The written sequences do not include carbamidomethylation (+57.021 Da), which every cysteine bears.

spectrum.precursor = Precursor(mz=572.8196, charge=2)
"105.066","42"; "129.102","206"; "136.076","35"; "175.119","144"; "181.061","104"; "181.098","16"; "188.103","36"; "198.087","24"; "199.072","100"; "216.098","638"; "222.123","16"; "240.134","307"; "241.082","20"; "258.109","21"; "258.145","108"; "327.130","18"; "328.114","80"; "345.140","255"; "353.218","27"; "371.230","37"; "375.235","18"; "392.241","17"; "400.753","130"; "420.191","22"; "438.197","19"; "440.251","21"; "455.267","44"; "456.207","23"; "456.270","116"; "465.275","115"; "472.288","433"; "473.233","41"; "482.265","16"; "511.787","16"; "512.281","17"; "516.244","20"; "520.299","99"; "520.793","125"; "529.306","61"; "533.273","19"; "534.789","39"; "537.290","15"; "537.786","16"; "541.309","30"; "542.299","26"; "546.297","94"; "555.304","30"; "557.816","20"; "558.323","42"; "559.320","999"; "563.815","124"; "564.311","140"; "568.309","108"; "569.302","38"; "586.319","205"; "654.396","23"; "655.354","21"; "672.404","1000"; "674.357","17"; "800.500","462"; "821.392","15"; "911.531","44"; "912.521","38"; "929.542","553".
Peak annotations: 175.119 = y1 +R | 375.235 = y3 +SL | 472.288 = y4 +P | 559.320 = y5 +S | 672.404 = y6 +L | 800.500 = y7 +K | 400.753 = y7(2+) | 929.542 = y8 +E | 465.275 = y8(2+) | 529.306 = y9(2+) +Q | 216.098 = b2 +SQ | 345.140 = b3 +E | 473.233 = b4 +K | 586.319 = b5 +L | 541.309 = y5-H2O | 542.299 = y5-NH3 | 654.396 = y6-H2O | 392.241 = y7-NH3(2+) | 911.531 = y8-H2O | 912.521 = y8-NH3 | 456.270 = y8-H2O(2+) | 520.299 = y9-H2O(2+) | 520.793 = y9-NH3(2+) | 198.087 = b2-H2O | 199.072 = b2-NH3 | 327.130 = b3-H2O | 328.114 = b3-NH3 | 456.207 = b4-NH3 | 568.309 = b5-H2O | 188.103 = a2 | 558.323 = a5 | 563.815 = precursor-H2O(2+) | 564.311 = precursor-NH3(2+) | 240.134 = int. EK-H2O | 258.109 = int. QE | 258.145 = int. EK | 353.218 = int. EKL-H2O | 371.230 = int. EKL
Interpretation: SQEKLSPSLR 0.99
Chemical formula: C48H85N15O17
Calculated mass: 1143.6248 Da
Precursor error: -0.1 ppm
Bond coverage: 8 of 9
Neutral mass: 1143.625 Da

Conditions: Conditions of this sample: run type: standard. These are HCD spectra. The sample consists of synthetic peptides.